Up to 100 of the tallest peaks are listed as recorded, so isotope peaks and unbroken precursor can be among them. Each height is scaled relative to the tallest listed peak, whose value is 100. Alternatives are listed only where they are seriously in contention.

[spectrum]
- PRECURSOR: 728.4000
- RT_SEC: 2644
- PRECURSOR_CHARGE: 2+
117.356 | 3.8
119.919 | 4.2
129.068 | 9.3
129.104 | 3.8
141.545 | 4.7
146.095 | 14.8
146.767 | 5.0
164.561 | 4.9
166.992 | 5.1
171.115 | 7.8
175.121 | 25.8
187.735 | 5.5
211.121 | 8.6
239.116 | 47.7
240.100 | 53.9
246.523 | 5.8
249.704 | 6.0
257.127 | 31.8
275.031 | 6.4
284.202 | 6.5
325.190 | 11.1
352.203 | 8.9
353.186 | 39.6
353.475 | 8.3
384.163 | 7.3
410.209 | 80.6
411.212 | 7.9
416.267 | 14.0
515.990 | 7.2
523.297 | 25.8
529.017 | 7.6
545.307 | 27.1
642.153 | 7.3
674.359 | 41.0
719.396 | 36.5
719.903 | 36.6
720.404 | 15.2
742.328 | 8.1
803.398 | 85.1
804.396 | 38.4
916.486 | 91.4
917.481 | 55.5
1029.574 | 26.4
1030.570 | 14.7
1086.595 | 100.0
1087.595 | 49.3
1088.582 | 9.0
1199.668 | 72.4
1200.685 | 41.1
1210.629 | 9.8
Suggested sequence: QQLGLLEEEQLR, 0.99
Chemical formula: C62H106N18O22 | Error: +8.6 ppm | Share of listed intensity explained: 84% | Cleavages seen: 9 of 11 | Protein: CD209 antigen (CD209, Q9NNX6)
Identified fragments:
internal LG: 171.12
y1: 175.12
b2-H2O: 239.12
b2-NH3: 240.10
b2: 257.13
internal LGL: 284.20
b3-H2O: 352.20
b3-NH3: 353.19
b4-NH3: 410.21
b4-NH3 13C: 411.21
y3: 416.27
b5-NH3: 523.30
y4: 545.31
y5: 674.36
precursor-H2O++: 719.40
precursor-H2O++ 13C: 719.90
precursor-H2O++ 13C2: 720.40
y6: 803.40
y6 13C: 804.40
y7: 916.49
y7 13C: 917.48
y8: 1029.57
y8 13C: 1030.57
y9: 1086.60
y9 13C: 1087.60
y10: 1199.67

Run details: Biological source: Homo sapiens. Which fragmentation method? HCD.